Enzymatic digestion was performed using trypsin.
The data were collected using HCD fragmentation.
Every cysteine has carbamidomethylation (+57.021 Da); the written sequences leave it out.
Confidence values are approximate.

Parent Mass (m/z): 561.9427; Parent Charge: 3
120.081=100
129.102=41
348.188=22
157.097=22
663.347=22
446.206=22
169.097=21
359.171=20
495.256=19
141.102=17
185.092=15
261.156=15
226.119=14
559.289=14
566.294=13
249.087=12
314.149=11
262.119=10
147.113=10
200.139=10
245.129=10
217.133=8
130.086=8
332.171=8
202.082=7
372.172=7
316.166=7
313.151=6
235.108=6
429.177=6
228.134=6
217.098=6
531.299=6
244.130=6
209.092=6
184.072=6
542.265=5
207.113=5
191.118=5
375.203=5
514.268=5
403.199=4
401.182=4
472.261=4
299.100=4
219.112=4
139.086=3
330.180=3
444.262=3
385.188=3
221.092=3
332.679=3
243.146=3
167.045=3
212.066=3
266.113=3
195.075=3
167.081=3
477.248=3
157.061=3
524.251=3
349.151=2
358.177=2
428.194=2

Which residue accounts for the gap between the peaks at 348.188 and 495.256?
The residue matching the gap of 147.068 is phenylalanine (F), residue mass 147.068.

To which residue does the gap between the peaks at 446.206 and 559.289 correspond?
Here the gap is 113.083, a match for leucine or isoleucine (L/I) with its residue mass of 113.084.

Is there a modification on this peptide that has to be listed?
Modifications to report: none.

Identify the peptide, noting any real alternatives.
SPFNIFSNNPAFSNK 0.99

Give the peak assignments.
120.081 -> immonium F, 129.102 -> y1-H2O, 348.188 -> y3, 157.097 -> a2, 663.347 -> y6, 446.206 -> b4, 169.097 -> internal PA, 359.171 -> internal PFN, 495.256 -> y4, 141.102 -> internal PA-CO, 185.092 -> b2, 261.156 -> y2, 559.289 -> b5, 566.294 -> y5, 314.149 -> b3-H2O, 262.119 -> internal FN, 147.113 -> y1, 200.139 -> internal NI-CO, 245.129 -> internal PF, 217.133 -> internal PF-CO, 130.086 -> y1-NH3, 202.082 -> internal SN, 316.166 -> internal PAF, 235.108 -> internal FS, 429.177 -> b4-NH3, 228.134 -> internal NI, 217.098 -> internal FS-H2O, 244.130 -> y2-NH3, 184.072 -> internal SN-H2O, 542.265 -> b5-NH3, 207.113 -> internal FS-CO, 191.118 -> internal AF-CO, 375.203 -> internal FNI, 403.199 -> internal PAFS, 219.112 -> internal AF, 330.180 -> y3-H2O, 243.146 -> y2-H2O, 167.081 -> b2-H2O, 477.248 -> y4-H2O, 349.151 -> internal FSN, 428.194 -> b4-H2O

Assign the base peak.
The ion observed at m/z 120.081 is immonium F. It represents the immonium ion of phenylalanine.

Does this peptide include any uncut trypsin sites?
Zero.